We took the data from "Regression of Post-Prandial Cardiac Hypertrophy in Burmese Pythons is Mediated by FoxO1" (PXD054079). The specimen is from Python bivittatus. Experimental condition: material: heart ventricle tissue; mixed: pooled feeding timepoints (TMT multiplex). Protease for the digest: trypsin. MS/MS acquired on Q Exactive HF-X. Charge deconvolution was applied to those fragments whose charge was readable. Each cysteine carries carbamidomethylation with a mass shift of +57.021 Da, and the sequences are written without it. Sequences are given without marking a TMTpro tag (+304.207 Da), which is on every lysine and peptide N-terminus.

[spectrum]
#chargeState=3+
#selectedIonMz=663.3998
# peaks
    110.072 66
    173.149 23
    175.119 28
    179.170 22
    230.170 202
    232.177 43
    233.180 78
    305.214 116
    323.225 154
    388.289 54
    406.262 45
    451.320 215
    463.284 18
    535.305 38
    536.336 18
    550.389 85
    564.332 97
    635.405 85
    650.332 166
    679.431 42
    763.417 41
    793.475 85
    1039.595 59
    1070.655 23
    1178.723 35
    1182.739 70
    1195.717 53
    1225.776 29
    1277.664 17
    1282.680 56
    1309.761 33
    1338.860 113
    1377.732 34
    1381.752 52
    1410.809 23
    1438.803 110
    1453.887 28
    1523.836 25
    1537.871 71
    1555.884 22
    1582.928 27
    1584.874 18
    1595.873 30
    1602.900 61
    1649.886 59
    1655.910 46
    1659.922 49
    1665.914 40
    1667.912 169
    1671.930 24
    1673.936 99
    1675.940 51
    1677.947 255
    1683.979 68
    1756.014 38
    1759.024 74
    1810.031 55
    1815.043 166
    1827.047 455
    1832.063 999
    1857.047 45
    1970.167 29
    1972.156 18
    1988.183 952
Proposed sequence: TEDLKNEVK
Estimated confidence: high, 99%
Modifications: only the fixed ones
Precursor mass error: +0.2 ppm
Share of listed intensity explained: 35%
Backbone bonds with an ion: 8 of 8
Protein: Laminin subunit alpha-2 (LAMA2, A0A9F5ICV6)
Precursor neutral mass: 1987.178 Da
Order taken from the database: none
Ions assigned:
  305.21 cleaved tag
  406.26 b1+
  451.32 y1+
  535.31 b2+
  550.39 y2+
  650.33 b3+
  679.43 y3+
  763.42 b4+
  793.48 y4+
  1195.72 b5+
  1225.78 y5+
  1309.76 b6+
  1338.86 y6+
  1410.81 a7+
  1438.80 b7+
  1453.89 y7+
  1537.87 b8+
  1582.93 y8+
  1988.18 precursor+